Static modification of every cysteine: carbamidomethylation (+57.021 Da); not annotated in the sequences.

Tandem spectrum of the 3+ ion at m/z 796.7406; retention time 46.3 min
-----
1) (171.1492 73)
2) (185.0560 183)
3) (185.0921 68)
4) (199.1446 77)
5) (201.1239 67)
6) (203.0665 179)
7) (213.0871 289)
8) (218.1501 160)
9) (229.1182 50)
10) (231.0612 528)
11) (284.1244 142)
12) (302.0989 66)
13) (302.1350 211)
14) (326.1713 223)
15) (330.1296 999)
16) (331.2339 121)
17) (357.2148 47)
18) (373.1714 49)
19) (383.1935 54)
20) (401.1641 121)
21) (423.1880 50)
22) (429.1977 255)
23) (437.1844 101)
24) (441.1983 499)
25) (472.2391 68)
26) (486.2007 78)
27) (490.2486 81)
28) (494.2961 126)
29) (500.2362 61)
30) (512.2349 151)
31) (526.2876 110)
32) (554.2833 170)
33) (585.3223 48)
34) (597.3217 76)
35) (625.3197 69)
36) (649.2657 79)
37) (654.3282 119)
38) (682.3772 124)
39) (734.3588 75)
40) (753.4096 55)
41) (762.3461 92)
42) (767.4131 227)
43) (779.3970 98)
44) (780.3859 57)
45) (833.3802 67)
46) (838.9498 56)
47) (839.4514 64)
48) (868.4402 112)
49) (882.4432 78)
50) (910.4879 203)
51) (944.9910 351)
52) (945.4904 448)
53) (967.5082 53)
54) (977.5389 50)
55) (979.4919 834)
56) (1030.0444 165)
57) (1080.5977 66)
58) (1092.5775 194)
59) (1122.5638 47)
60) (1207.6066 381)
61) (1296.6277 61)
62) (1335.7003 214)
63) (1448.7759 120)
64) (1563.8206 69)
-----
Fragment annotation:
  218.1501 y2 +AK
  331.2339 y3 +L
  494.2961 y4 +Y
  654.3282 y5 +C
  767.4131 y6 +L
  882.4432 y7 +D
  979.4919 y8 +P
  490.2486 y8²⁺
  1092.5775 y9 +I
  1207.6066 y10 +D
  1335.7003 y11 +K
  1448.7759 y12 +L
  1563.8206 y13 +D
  838.9498 y14²⁺ +L
  944.9910 y16²⁺ +PD
  1030.0444 y18²⁺ +VA
  231.0612 b2 +DD
  330.1296 b3 +V
  429.1977 b4 +V
  500.2362 b5 +A
  1296.6277 b12
  201.1239 y2-NH3
  203.0665 a2
  302.1350 a3
  472.2391 a5
  171.1492 internal-VV-CO
  185.0921 internal-PD-CO
  199.1446 internal-VV
  213.0871 internal-PD
  229.1182 internal-DL
  284.1244 internal-APD
  326.1713 internal-PDL
  357.2148 internal-DLK
  383.1935 internal-VAPD
  437.1844 internal-LCY
  441.1983 internal-PDLD
  486.2007 internal-PDLC
  554.2833 internal-PDLDL
  649.2657 internal-PDLCY
  682.3772 internal-PDLDLK
  762.3461 internal-PDLCYL
  839.4514 y14²⁺ 13C
  945.4904 y16²⁺ 13C
Matches:
1. DDVVAPDLDLKDIPDLCYLAK, 99%
Mods: only the fixed ones | Formula: C106H170N24O36S | Monoisotopic mass: 2387.1930 Da | Precursor mass error: +2.9 ppm | Bond coverage: 17 of 20 | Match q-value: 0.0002 | Observed mass: 2387.200 Da

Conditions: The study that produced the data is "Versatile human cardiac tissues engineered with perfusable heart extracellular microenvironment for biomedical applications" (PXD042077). Material from Sus scrofa domesticus was analysed. Sample conditions: material: decellularized heart extracellular matrix hydrogel. The proteins were cleaved with trypsin. Run on Q Exactive HF, fragmented with HCD.